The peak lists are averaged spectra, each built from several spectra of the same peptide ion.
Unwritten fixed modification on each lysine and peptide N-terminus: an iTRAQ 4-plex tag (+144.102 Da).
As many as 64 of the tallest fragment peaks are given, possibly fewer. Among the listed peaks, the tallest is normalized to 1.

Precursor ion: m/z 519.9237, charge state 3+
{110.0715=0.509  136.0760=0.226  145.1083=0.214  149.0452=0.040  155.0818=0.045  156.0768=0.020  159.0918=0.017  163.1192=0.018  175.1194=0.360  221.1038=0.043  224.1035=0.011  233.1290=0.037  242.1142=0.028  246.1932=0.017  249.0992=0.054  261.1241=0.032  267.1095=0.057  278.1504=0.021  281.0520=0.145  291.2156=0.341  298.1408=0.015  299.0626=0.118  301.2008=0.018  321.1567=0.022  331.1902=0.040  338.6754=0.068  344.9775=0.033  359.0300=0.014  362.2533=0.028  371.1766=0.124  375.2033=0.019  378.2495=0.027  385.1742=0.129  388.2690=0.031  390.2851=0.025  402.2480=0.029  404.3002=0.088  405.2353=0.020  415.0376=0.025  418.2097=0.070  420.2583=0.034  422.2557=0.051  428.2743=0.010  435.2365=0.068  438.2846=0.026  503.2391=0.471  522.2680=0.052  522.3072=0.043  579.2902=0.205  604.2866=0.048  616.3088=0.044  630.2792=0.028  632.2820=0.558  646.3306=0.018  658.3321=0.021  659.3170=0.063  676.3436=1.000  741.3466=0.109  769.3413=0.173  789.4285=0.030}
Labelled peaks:
- 110.0715: imm(H)
- 136.0760: imm(Y)
- 145.1083: whole tag
- 155.0818: internal PG
- 159.0918: imm(W)
- 175.1194: y1+
- 224.1035: internal PGS-H2O
- 233.1290: internal PY-CO
- 242.1142: internal PGS
- 249.0992: internal EH-H2O
- 261.1241: internal PY
- 267.1095: internal EH
- 321.1567: y2-NH3+
- 331.1902: b1+
- 338.6754: y6++
- 385.1742: b5++
- 418.2097: y3-NH3+
- 435.2365: y3+
- 503.2391: b3+
- 522.2680: y4+
- 579.2902: y5+
- 604.2866: a4+
- 632.2820: b4+
- 658.3321: y6-H2O+
- 659.3170: y6-NH3+
- 676.3436: y6+
- 741.3466: a5+
- 769.3413: b5+
- 789.4285: y7+
Putative peptide: WGDEHIPGSPYR, confident, 99%
Theoretical neutral mass: 1556.7494 Da
Stretches of unproven order: G2-D3, P10-Y11

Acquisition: Biological source: Plasmodium falciparum. Precursor fragmentation: HCD.